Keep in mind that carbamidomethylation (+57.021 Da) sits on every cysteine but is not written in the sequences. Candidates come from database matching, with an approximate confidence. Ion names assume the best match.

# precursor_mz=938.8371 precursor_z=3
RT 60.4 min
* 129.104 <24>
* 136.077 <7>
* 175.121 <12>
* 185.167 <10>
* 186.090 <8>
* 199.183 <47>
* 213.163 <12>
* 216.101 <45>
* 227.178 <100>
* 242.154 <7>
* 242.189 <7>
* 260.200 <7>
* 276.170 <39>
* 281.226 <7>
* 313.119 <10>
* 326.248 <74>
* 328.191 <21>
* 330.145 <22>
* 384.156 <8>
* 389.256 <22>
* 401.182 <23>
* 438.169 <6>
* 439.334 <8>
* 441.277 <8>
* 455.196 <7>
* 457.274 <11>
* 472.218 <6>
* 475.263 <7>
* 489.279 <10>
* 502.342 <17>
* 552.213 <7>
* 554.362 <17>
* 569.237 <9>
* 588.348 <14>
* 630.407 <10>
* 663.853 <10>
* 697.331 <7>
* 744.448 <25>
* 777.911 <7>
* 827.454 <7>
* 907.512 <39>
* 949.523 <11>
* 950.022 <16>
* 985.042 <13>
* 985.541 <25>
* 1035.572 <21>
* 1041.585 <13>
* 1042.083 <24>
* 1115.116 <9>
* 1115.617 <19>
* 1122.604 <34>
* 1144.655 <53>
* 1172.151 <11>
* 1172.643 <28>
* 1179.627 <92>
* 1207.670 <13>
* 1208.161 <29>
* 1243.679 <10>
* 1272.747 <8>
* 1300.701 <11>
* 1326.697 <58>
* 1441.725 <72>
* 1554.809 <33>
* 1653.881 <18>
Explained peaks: 260.200 -> y2+ +IK, 1144.655 -> y10+, 1272.747 -> y11+ +K, 949.523 -> y16++, 985.042 -> y17++ +A, 1041.585 -> y18++ +L, 1115.116 -> y19++ +F, 1172.151 -> y20++ +N, 1207.670 -> y21++ +A, 216.101 -> b2+ +TN, 330.145 -> b3+ +N, 401.182 -> b4+ +A, 472.218 -> b5+ +A, 129.104 -> y1-H2O+, 242.189 -> y2-H2O+, 313.119 -> b3-NH3+, 384.156 -> b4-NH3+, 455.196 -> b5-NH3+, 569.237 -> b6-NH3+, 136.077 -> Y immonium, 950.022 -> y16++ iso1, 985.541 -> y17++ iso1, 1042.083 -> y18++ iso1, 1115.617 -> y19++ iso1, 1172.643 -> y20++ iso1, 1208.161 -> y21++ iso1
Leading candidate: TNNAANFLAGYYELKPSMTLNQIIK 90%
PTMs: none
Molecular formula: C127H200N32O38S
Calculated monoisotopic mass: 2813.4422 Da
Explained intensity: 33%
Bond coverage: 11 of 24
Organism: Carnobacterium divergens
Neutral mass: 2813.489 Da

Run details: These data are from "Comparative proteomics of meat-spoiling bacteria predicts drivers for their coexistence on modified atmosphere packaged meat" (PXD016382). Experimental condition: material: bacterial cells; medium: meat simulation medium; time: exponential growth phase. Enzymatic digestion was performed using trypsin. Acquisition details: instrument Q Exactive HF-X, fragmentation HCD.